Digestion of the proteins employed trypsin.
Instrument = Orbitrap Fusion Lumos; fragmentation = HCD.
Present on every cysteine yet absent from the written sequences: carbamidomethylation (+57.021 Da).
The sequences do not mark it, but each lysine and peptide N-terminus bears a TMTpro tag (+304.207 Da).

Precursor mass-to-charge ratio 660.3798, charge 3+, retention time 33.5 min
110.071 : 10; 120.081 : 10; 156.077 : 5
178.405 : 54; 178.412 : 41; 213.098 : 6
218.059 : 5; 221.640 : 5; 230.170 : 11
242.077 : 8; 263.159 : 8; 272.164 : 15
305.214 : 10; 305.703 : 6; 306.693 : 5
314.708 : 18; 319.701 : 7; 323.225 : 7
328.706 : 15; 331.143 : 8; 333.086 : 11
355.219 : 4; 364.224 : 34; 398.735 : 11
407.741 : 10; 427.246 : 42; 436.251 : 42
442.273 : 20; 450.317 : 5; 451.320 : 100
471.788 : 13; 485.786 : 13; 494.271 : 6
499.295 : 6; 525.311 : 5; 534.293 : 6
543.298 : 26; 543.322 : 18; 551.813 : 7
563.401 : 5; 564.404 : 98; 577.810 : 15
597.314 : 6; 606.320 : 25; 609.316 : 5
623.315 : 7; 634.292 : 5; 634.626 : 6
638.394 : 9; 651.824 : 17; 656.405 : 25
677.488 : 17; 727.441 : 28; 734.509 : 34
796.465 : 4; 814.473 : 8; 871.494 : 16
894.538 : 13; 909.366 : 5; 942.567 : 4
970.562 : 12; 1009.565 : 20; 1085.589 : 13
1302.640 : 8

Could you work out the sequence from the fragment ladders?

In neutral form, the 3+ precursor at m/z 660.3798 has a mass of 1978.118 Da.

y ladder from the C-terminus, baseline water + proton = 19.018:
y1 451.320: +432.302 = K(+304.21)
y2 564.404: +113.084 = L/I
y3 677.488: +113.084 = L/I
y4 734.509: +57.021 = G
y5 894.538: +160.029 = C(+57.02)
y6 1009.565: +115.027 = D
Difference between MH+ and the last y ion: 969.56 = an open gap

Stepping through the b ions from the N-terminus, beginning from a proton (1.007):
b1 442.273: +441.266 = H with the terminal +304.21
b2 543.322: +101.049 = T
b3 656.405: +113.083 = L/I
b4 727.441: +71.036 = A
b5 814.473: +87.032 = S
b6 871.494: +57.021 = G
b7 970.562: +99.068 = V
b8 1085.589: +115.027 = D
b10 1302.640: +217.051 = a gap consistent with C(+57.02) + G
MH+ less water exceeds the last b ion by 658.47, corresponding to an open gap

This spectrum was matched to HTIASGVDCGLLK, which has a computed mass of 1978.117 Da. These steps cannot tell L from I.

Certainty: very high, 99%
Annotation:
y1	451.320
y2	564.404
b6-H2O++	427.246
b6++	436.251
y4	734.509
b4++	364.224
b4	727.441
b8++	543.298
b3	656.405
y6	1009.565
b1	442.273
b2	543.322
b10++	651.824
y3	677.488
b6	871.494
b2++	272.164
b3++	328.706
y5	894.538
b7++	485.786
b8	1085.589
b7	970.562
b5-H2O++	398.735
internal DCG	333.086
tag ion	305.214
immonium H	110.071
b5++	407.741
b3-H2O	638.394
b5	814.473
internal CGL	331.143
b10	1302.640
b2-H2O++	263.159
b9++	623.315
b3-H2O++	319.701
b8-H2O++	534.293
b2-H2O	525.311
internal CG	218.059
b1++	221.640
a7	942.567
b4-H2O++	355.219
b5-H2O	796.465